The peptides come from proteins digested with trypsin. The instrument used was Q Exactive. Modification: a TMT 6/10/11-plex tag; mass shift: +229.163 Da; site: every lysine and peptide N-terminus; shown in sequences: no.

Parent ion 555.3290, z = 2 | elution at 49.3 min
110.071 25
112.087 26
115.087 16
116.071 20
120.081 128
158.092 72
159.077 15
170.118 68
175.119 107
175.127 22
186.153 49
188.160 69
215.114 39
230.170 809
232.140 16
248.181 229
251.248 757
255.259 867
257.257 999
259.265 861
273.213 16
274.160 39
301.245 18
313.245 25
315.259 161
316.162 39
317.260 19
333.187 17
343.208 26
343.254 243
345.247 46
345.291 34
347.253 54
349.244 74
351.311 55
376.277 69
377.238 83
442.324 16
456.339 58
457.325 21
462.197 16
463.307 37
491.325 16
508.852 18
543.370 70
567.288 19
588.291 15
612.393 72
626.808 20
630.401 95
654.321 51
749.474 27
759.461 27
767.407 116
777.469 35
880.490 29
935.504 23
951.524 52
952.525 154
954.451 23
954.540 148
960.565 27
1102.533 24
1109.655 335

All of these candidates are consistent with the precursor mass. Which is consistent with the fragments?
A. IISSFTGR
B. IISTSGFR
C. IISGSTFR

A = IISSFTGR. b and y ions that find a matching peak: 11 for A, 7 for B and 7 for C.

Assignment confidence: 99%
Identified fragments: 175.119 -> y1, 232.140 -> y2, 333.187 -> y3, 567.288 -> y5, 654.321 -> y6, 767.407 -> y7, 343.254 -> b1, 456.339 -> b2, 543.370 -> b3, 630.401 -> b4, 777.469 -> b5, 158.092 -> y1-NH3, 215.114 -> y2-NH3, 316.162 -> y3-NH3, 612.393 -> b4-H2O, 759.461 -> b5-H2O, 315.259 -> a1, 749.474 -> a5, 1109.655 -> precursor, 112.087 -> immonium R-NH3, 120.081 -> immonium F, 230.170 -> cleaved tag